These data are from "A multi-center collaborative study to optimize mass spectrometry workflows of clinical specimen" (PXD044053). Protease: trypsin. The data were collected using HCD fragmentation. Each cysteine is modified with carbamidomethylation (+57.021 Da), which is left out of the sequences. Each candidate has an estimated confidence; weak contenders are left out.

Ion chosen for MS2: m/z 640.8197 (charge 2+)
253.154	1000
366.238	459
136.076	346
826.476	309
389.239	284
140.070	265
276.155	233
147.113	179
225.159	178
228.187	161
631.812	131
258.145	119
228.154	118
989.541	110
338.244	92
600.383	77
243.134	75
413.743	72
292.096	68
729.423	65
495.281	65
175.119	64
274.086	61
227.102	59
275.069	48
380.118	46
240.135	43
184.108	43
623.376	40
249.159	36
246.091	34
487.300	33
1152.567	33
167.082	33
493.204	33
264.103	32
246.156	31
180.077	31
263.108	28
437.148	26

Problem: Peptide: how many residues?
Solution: The peptide is 10 residues long.

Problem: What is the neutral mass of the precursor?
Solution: 1279.625 Da, the result of (m/z minus 1.00728) times 2.

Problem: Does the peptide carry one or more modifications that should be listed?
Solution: Yes. To be listed: dioxidation on M2.

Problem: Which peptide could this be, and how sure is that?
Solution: QM[Dioxidation]YPELQIAR - 90%

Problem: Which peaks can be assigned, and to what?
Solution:
136.076  Imm-Y
175.119  y1
246.156  y2
264.103  a2
274.086  b2-H2O
275.069  b2-NH3
292.096  b2
413.743  y7++
437.148  b3-H2O
487.300  y4
600.383  y5
631.812  parent-H2O++
729.423  y6
826.476  y7
989.541  y8
1152.567  y9

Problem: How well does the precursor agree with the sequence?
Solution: Error +1.4 ppm vs. calculated m/z 640.8188.